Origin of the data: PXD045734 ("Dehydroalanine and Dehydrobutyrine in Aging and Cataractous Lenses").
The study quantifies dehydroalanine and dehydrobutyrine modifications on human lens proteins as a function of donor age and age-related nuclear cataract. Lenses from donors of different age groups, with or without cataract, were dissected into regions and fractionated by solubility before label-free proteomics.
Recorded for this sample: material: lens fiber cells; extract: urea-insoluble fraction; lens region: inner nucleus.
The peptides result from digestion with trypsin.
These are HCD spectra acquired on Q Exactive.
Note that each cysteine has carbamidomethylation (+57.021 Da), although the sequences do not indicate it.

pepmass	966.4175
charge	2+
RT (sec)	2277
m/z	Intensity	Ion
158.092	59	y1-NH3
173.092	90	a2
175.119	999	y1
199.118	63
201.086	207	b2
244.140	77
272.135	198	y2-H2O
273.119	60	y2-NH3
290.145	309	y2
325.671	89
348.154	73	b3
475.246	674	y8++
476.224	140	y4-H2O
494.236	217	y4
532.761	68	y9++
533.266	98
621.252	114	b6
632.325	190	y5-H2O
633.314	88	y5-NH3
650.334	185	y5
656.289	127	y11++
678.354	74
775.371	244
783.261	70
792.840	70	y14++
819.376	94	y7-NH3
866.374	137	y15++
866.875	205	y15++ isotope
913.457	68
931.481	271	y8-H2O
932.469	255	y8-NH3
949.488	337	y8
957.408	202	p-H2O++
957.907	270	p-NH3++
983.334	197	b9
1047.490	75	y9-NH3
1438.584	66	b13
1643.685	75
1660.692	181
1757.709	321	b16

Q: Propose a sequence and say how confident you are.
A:
  AEFSGECSN[+0.9840]LADRGFDR: 99%

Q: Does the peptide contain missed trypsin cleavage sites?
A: 1: after R13.